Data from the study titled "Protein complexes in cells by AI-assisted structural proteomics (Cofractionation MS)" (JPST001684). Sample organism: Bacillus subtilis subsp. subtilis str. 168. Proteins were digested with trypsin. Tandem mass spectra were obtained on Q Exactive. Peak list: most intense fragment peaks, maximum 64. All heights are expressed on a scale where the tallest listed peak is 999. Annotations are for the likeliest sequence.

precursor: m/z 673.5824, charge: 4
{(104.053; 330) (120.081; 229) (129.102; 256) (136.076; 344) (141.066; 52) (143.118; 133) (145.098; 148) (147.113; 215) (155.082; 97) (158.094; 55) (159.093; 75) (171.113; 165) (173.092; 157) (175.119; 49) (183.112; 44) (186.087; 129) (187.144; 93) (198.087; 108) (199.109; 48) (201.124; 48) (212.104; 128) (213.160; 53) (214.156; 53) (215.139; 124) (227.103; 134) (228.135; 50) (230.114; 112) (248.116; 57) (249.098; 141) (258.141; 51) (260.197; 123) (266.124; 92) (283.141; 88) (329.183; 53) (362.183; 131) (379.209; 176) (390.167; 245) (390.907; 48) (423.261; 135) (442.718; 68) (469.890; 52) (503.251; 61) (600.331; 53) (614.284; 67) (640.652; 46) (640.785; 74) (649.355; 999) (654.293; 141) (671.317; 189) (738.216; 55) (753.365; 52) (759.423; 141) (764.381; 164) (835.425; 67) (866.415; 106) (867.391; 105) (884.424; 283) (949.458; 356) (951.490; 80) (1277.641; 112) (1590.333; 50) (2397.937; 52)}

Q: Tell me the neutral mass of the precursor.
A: First m/z − 1.00728, then × 4: 2690.300 Da.

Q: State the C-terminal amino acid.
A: Lysine, written K.

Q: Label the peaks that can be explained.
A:
147.113 → y1
260.197 → y2
423.261 → y3
649.355 → y5
764.381 → y6
835.425 → y7
949.458 → y8
1277.641 → y12
266.124 → b2
379.209 → b3
671.317 → b5
884.424 → b7
442.718 → b7(2+)
129.102 → y1-H2O
248.116 → b2-H2O
249.098 → b2-NH3
362.183 → b3-NH3
654.293 → b5-NH3
753.365 → b6-NH3
866.415 → b7-H2O
867.391 → b7-NH3
614.284 → b11-NH3(2+)
143.118 → AV-CO internal
145.098 → AT-CO internal
155.082 → AT-H2O internal
158.094 → NA-CO internal
171.113 → AV internal
173.092 → AT internal
186.087 → NA internal
199.109 → PE-CO internal
212.104 → GAT-H2O internal
227.103 → PE internal
228.135 → LN internal
230.114 → GAT internal
329.183 → TAVG internal
390.167 → PEY internal
503.251 → PEYI internal
104.053 → immonium M
136.076 → immonium Y

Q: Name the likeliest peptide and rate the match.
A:
1) QHLYEVNMGATAVGTGLNADPEYIK [99%]

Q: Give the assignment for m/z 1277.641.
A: m/z 1277.641 is assigned as y12, that is, the last 12 residues (GTGLNADPEYIK), charge 1+.